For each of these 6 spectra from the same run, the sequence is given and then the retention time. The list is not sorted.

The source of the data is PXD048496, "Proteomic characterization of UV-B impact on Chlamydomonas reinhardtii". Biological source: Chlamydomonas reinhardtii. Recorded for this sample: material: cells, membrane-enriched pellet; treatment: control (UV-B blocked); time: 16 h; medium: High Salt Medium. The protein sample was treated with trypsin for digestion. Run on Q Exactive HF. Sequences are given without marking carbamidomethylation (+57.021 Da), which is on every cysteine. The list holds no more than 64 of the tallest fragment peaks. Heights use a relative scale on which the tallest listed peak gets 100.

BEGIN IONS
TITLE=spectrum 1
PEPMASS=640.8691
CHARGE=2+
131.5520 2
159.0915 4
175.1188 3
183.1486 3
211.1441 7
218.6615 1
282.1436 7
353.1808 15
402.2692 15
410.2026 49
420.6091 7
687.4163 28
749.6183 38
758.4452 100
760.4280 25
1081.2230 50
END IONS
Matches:
#1 [Gln->pyro-Glu]-QGLAGLAALLQSR [99%]
Ions assigned: 175.12 [y1], 282.14 [b3], 353.18 [b4], 410.20 [b5], 687.42 [y6], 758.45 [y7], 760.43 [b9-H2O]
Recorded at 110.7 min

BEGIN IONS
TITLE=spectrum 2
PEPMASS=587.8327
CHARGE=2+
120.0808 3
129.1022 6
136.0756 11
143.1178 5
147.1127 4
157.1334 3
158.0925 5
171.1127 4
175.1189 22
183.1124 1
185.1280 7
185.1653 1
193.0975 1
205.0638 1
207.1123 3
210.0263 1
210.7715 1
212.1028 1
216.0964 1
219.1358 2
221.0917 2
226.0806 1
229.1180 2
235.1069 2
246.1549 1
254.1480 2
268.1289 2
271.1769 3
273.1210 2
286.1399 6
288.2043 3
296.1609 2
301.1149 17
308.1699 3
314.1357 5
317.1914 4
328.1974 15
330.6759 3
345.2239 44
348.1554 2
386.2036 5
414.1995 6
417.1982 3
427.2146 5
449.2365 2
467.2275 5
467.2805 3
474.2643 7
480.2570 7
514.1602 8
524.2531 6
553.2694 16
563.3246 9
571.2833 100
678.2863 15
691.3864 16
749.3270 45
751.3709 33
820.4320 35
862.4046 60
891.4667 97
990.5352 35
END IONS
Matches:
#1 IAVAEQFVAAR [99%]
Ions assigned: 120.08 [F immonium], 157.13 [a2], 158.09 [y1-NH3], 175.12 [y1], 185.13 [b2], 246.15 [y2], 317.19 [y3], 563.32 [y5], 691.39 [y6], 820.43 [y7], 891.47 [y8], 990.54 [y9]
Recorded at 30.8 min

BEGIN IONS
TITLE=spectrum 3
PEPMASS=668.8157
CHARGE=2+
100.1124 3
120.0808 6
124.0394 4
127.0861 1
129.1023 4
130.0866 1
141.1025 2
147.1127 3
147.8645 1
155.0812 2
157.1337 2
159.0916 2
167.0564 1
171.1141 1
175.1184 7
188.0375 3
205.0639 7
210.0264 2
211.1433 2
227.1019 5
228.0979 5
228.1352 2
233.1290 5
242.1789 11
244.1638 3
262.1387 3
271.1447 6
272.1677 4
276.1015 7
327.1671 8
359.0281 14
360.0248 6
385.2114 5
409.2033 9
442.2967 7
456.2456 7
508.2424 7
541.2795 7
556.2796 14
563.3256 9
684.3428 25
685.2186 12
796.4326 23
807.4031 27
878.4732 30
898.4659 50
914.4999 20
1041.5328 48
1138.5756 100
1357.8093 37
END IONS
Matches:
#1 GM[Oxidation]AYTLGAFFDK [99%]
Ions assigned: 120.08 [F immonium], 129.10 [y1-H2O], 130.09 [y1-NH3], 147.11 [y1], 205.06 [b2], 262.14 [y2], 276.10 [b3], 409.20 [y3], 556.28 [y4], 684.34 [y6], 898.47 [y8]
Recorded at 63.3 min

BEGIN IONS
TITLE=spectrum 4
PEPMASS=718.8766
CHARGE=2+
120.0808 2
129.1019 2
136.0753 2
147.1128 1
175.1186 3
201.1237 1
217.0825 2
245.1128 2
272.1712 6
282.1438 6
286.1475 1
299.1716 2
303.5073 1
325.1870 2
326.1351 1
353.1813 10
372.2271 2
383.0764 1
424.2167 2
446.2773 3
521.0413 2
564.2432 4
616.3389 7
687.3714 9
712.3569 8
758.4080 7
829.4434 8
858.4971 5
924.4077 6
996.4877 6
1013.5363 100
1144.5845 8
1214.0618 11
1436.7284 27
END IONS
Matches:
#1 [Gln->pyro-Glu]-QAVAAPSAAAAAIEGR [99%]
Ions assigned: 175.12 [y1], 282.14 [b3], 325.19 [a4], 353.18 [b4], 424.22 [b5], 616.34 [y6], 687.37 [y7], 758.41 [y8], 829.44 [y9], 1013.54 [y11]
Recorded at 44.8 min

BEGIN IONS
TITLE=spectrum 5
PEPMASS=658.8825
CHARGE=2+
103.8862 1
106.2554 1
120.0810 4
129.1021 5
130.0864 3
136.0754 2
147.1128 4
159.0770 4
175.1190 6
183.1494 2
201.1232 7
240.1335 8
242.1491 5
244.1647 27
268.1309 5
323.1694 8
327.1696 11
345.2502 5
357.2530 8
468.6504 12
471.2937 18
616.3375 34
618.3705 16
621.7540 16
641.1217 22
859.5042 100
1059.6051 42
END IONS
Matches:
#1 GTVSLGALFGGLPK [99%]
Ions assigned: 120.08 [F immonium], 129.10 [y1-H2O], 130.09 [y1-NH3], 147.11 [y1], 159.08 [b2], 201.12 [int TV], 240.13 [b3-H2O], 242.15 [int LGA], 244.16 [y2], 327.17 [b4-H2O], 357.25 [y3], 471.29 [y5], 618.37 [y6], 859.50 [y9], 1059.61 [y11]
Recorded at 84.5 min

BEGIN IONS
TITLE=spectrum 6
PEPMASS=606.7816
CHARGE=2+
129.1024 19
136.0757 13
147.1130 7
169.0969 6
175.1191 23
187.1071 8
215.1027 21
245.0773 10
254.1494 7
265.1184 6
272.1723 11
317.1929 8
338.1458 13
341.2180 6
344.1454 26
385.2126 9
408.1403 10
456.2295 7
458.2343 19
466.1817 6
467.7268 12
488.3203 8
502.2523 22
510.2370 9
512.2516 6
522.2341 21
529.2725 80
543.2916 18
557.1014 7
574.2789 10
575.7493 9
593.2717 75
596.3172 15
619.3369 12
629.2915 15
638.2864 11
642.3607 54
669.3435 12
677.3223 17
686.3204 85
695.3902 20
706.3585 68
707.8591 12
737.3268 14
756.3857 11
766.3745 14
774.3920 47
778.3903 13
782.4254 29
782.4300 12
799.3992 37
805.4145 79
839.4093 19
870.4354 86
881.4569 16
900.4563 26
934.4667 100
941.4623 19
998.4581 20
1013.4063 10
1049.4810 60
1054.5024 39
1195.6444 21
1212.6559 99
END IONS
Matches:
#1 VDEYIAAM[Oxidation]ER [99%]
Ions assigned: 136.08 [Y immonium], 175.12 [y1], 187.11 [a2], 215.10 [b2], 344.15 [b3], 458.23 [y4-CH4SO], 522.23 [y4], 529.27 [y5-CH4SO], 593.27 [y5], 642.36 [y6-CH4SO], 706.36 [y6], 934.47 [y8-CH4SO], 998.46 [y8]
Recorded at 14.2 min